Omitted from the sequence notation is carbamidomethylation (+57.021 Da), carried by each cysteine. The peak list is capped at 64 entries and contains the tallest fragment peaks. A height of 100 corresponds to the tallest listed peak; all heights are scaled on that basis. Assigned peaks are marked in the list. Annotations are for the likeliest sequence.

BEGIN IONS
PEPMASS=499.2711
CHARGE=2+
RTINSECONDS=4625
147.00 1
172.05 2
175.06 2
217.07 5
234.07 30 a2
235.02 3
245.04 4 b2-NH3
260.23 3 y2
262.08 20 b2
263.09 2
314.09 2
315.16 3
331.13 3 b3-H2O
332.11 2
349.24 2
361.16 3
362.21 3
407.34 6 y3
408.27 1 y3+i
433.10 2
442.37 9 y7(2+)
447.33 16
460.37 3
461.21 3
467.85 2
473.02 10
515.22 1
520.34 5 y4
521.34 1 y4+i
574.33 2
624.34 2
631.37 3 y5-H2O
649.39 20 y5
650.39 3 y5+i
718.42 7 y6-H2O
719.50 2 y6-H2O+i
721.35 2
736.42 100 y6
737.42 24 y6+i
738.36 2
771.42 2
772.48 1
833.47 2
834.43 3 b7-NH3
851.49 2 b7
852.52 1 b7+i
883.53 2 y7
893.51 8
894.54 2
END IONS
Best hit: NFSEIFIK, 99%
Mods: none
Chemical formula: C48H72N10O13
From protein: Probable cytosol aminopeptidase (pepA, Q600J3)
Residues: 3-10

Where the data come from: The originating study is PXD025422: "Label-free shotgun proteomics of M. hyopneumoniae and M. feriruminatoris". The study's record names Mesomycoplasma hyopneumoniae 232 and Mycoplasma feriruminatoris. Conditions of this sample: strain: 232; material: cells; medium: Hayflick medium without glucose with 0.5% sodium pyruvate; time: 48 h growth. Digestion: trypsin. Fragmentation: CID; instrument: LTQ Orbitrap Velos. Fragment m/z values are accurate only to about 0.5.